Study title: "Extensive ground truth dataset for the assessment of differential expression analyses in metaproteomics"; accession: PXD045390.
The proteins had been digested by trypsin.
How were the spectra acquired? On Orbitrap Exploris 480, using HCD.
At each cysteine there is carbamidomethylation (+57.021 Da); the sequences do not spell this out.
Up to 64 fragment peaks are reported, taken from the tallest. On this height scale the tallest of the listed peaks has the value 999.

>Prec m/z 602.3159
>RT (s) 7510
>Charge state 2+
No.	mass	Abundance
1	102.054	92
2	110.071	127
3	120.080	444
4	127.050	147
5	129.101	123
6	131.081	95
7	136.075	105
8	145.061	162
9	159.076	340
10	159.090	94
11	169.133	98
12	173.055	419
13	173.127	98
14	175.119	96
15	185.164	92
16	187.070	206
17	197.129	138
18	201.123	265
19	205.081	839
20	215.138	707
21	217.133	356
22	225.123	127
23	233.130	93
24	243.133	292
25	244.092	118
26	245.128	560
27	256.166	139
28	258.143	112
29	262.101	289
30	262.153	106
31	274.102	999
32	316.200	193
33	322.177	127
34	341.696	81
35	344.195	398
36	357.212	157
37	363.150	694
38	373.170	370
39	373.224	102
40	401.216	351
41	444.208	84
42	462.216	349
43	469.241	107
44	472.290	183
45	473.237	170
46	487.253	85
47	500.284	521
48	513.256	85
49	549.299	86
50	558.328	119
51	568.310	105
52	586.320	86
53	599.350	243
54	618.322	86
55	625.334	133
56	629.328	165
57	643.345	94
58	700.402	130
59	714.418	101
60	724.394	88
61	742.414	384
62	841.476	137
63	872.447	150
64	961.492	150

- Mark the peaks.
  m/z 274.102: internal TGD
m/z 205.081: y2
m/z 215.138: a2
m/z 363.150: y4
m/z 245.128: internal PF
m/z 500.284: internal PFVGV
m/z 120.080: immonium F
m/z 173.055: internal GD
m/z 344.195: internal PFV
m/z 742.414: b7
m/z 373.170: internal VTGD
m/z 217.133: internal PF-CO
m/z 401.216: internal PFVG
m/z 462.216: y5
m/z 159.076: internal TG
m/z 243.133: b2
m/z 262.101: y3
m/z 201.123: internal VT
m/z 599.350: internal PFVGVV
m/z 187.070: y2-H2O
m/z 145.061: internal GD-CO
m/z 357.212: internal GVVT
m/z 961.492: y10
m/z 256.166: internal VGV
m/z 841.476: b8
m/z 625.334: b6-H2O
m/z 225.123: b2-H2O
m/z 322.177: b3-H2O
m/z 558.328: a5
m/z 244.092: y3-H2O
m/z 258.143: internal VTG
m/z 469.241: b4-H2O
m/z 568.310: b5-H2O
m/z 714.418: a7
m/z 173.127: internal VT-CO
m/z 131.081: internal TG-CO
m/z 643.345: b6
m/z 102.054: a1
m/z 724.394: b7-H2O
m/z 586.320: b5
m/z 487.253: b4
m/z 444.208: y5-H2O

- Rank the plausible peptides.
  {"ELPFVGVVTGDA": "near certain"}

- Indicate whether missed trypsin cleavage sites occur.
  There are none.

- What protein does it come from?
  Hypoxanthine phosphoribosyltransferase (hprT, Q1MB68, Rhizobium johnstonii), residues 169 to 180; the same sequence is also encoded elsewhere (other genes: 2).